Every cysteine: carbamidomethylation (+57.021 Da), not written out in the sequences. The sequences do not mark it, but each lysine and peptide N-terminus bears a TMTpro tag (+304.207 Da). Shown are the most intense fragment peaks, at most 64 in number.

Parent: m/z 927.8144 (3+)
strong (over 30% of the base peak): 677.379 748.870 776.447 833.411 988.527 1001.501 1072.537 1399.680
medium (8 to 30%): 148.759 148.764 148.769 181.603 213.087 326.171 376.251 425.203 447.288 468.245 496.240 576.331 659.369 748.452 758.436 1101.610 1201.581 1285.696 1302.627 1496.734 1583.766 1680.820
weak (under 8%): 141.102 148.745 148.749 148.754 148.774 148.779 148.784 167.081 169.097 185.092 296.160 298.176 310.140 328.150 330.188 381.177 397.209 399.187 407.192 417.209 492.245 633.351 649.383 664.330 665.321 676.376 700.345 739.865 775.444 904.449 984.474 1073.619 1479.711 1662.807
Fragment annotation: 665.321 is y(6), 833.411 is y(8) +PA, 417.209 is y(8) 2+, 904.449 is y(9) +A, 1001.501 is y(10) +P, 1072.537 is y(11) +A, 1201.581 is y(12) +E, 1302.627 is y(13) +T, 1399.680 is y(14) +P, 700.345 is y(14) 2+, 1496.734 is y(15) +P, 748.870 is y(15) 2+, 1583.766 is y(16) +S, 1680.820 is y(17) +P, 376.251 is b(1) +A, 447.288 is b(2) +A, 576.331 is b(3) +E, 677.379 is b(4) +T, 776.447 is b(5) +V, 988.527 is b(7) +PD, 1101.610 is b(8) +L, 1285.696 is b(10) +PS, 984.474 is y(10)-NH3, 492.245 is y(10)-H2O 2+, 1479.711 is y(15)-NH3, 739.865 is y(15)-H2O 2+, 1662.807 is y(17)-H2O, 659.369 is b(4)-H2O, 758.436 is b(5)-H2O, 649.383 is a(4), 748.452 is a(5), 1073.619 is a(8), 141.102 is int(AP-CO), 167.081 is int(PS-H2O), 169.097 is int(AP), 185.092 is int(PS), 213.087 is int(PD), 296.160 is int(PPT), 298.176 is int(TVP), 310.140 is int(PTE-H2O), 326.171 is int(PDL), 328.150 is int(PTE), 399.187 is int(PTEA), 425.203 is int(PPTE), 496.240 is int(PPTEA)
Call: AAETVPDLPSPPTEAPAPASNTSTR (confidence 99%)
Elemental formula: C113[13C]7H194N30[15N]2O43
Share of listed intensity explained: 88%
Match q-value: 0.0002
Taxon: Mus musculus
Neutral mass: 2780.421 Da

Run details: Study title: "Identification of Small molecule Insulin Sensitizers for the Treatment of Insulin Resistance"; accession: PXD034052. Species: Mus musculus. Experimental condition: multiplex: pooled TMTpro-16plex channels of mixed experimental conditions. Digestion: trypsin. Fragment spectra were generated by HCD and measured on Orbitrap Eclipse.